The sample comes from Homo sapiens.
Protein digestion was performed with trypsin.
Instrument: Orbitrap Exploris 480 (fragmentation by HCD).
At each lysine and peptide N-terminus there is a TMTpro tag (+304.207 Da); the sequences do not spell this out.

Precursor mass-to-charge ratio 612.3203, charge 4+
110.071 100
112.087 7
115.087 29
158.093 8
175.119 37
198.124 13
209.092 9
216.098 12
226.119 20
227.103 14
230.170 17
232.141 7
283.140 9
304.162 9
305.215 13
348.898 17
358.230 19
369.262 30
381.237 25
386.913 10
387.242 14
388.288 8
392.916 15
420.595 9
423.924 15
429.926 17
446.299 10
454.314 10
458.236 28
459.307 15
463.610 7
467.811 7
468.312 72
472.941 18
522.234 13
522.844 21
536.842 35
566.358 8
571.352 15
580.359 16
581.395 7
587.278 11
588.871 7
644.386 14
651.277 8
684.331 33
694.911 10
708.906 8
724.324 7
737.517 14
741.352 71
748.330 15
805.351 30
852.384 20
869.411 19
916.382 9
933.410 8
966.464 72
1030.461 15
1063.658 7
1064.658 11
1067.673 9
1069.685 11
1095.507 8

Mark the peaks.
y1 +R	175.119
y2 +E	304.162
y4 +AM(ox)	522.234
y5 +E	651.277
y6 +P	748.330
y7 +G	805.351
y8 +Q	933.410
y9 +P	1030.461
b1 +K	737.517
b1++	369.262
b3++ +PT	468.312
b4++ +H	536.842
b4+++	358.230
b5++ +S	580.359
b5+++	387.242
b6++ +Q	644.386
b6+++	429.926
b7++ +E	708.906
b7+++	472.941
y1-NH3	158.093
y4-CH4SO	458.236
y5-CH4SO	587.278
y6-CH4SO	684.331
y7-CH4SO	741.352
y8-CH4SO	869.411
y8-NH3	916.382
y9-CH4SO	966.464
y10-CH4SO	1095.507
b3-H2O++	459.307
b5-H2O++	571.352
int. PQ-CO	198.124
int. EP-H2O	209.092
int. SQ	216.098
int. PQ	226.119
int. EP	227.103
int. PQG	283.140
immonium H	110.071
immonium R-NH3	112.087
cleaved tag	305.215

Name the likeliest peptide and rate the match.
KPTHSQEPQGPEAM(ox)ER
How sure: secure, 99%

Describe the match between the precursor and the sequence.
By calculation the m/z is 612.3215, which means an error of -1.9 ppm.

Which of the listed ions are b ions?
b1, b3, b4, b5, b6 and b7.

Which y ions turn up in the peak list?
y1, y2, y4, y5, y6, y7, y8 and y9.

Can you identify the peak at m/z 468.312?
Ion: b3++. m/z: 468.312. Corresponds to the first 3 residues (KPT), charge 2+.